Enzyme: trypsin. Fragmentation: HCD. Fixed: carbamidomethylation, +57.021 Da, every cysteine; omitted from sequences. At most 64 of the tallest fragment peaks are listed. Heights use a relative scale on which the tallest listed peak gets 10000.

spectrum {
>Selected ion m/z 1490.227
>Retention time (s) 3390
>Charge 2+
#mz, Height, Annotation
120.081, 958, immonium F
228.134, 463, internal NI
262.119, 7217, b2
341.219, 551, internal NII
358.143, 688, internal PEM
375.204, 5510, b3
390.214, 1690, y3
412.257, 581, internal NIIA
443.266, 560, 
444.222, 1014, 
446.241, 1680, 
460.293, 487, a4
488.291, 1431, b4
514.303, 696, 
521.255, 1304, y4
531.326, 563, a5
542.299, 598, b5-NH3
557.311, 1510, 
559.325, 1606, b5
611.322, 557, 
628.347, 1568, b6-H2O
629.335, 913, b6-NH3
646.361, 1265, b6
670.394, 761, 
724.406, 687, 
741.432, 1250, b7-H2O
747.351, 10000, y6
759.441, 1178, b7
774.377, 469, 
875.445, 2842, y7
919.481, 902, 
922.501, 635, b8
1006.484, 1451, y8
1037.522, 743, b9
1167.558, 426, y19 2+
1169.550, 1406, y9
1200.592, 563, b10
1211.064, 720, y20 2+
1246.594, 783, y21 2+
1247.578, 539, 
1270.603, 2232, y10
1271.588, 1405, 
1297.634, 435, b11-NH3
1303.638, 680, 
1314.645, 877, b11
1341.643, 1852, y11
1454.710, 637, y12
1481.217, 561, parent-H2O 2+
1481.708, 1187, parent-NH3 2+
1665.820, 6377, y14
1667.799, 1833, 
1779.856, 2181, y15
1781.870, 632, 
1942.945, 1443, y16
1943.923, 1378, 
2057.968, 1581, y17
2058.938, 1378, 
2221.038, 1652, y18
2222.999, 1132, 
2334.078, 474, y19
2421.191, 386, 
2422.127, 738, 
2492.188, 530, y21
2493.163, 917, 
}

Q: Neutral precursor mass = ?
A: Mass (neutral) 2978.439 Da, computed as (m/z − 1.00728) × 2.

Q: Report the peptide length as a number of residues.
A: 25 residues in total.

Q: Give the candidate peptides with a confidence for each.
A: FNIIASLYDYNPNLATYMKPEMWGK - confident

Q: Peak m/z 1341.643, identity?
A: For m/z 1341.643, the assignment is y11: the last 11 residues (ATYMKPEMWGK), charge 1+.

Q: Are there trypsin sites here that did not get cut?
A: No, none.

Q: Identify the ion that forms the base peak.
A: The signal at m/z 747.351 corresponds to y6, namely the last 6 residues (PEMWGK), charge 1+.